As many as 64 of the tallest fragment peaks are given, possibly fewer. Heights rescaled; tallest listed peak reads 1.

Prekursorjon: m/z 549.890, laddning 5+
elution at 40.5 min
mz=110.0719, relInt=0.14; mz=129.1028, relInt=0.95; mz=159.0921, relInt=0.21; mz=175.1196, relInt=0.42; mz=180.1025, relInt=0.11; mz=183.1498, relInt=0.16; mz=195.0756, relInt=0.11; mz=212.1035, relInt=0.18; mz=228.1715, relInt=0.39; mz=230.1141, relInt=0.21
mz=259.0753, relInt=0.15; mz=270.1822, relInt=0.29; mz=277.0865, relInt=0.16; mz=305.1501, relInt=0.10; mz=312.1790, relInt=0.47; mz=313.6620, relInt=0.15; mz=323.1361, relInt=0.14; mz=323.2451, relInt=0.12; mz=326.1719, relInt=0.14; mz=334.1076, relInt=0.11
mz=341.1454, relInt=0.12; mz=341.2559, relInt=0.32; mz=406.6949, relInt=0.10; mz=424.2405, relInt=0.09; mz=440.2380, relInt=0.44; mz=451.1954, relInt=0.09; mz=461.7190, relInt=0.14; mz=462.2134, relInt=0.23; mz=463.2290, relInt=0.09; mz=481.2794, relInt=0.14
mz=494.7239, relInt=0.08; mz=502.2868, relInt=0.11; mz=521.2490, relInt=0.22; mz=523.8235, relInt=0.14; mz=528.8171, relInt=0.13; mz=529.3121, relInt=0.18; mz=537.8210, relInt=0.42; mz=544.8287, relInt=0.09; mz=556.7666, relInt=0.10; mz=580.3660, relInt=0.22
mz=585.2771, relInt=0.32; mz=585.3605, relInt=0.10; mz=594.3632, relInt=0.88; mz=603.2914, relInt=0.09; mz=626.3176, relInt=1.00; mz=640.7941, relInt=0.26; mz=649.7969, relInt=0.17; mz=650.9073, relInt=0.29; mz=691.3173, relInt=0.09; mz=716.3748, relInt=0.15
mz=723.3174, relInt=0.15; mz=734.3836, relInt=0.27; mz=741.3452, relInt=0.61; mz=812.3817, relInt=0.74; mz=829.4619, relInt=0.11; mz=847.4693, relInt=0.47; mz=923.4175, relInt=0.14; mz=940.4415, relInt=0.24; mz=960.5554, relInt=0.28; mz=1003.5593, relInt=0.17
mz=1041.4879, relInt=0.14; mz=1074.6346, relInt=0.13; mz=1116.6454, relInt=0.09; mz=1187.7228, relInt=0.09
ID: VKIPLDHGTLLIM[Oxidation]EGATQADWQHR (near certain, 99%)
Modifications: oxidation on M13; Taxon: Homo sapiens; Observed mass: 2744.414 Da; Order taken from the database: V1-K2, P4-T9
Matched peaks:
y1 175.1196
y2 312.1790
y3 440.2380
y4 626.3176
y4^2+ 313.6620
y5 741.3452
y6 812.3817
y6^2+ 406.6949
y7 940.4415
y8 1041.4879
y8^2+ 521.2490
y9^2+ 556.7666
y10^2+ 585.2771
y11^2+ 649.7969
y12^2+ 723.3174
b2 228.1715
b3 341.2559
b9^2+ 481.2794
b10 1074.6346
b10^2+ 537.8210
b11 1187.7228
b11^2+ 594.3632
b12^2+ 650.9073
y4-NH3^2+ 305.1501
y7-NH3 923.4175
y7-H2O^2+ 461.7190
y7-NH3^2+ 462.2134
y11-H2O^2+ 640.7941
y12-CH4SO^2+ 691.3173
b3-H2O 323.2451
b10-H2O^2+ 528.8171
b10-NH3^2+ 529.3121
b11-H2O^2+ 585.3605
internal-TQ-H2O 212.1035
internal-TQ 230.1141
internal-M[Oxidation]E-H2O 259.0753
internal-M[Oxidation]E 277.0865
internal-PLD 326.1719
internal-M[Oxidation]EG 334.1076
internal-PLDH 463.2290
imm H 110.0719
imm W 159.0921

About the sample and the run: The biological material was derived from Homo sapiens. The digest was prepared with trypsin. Fragmentation was done with HCD.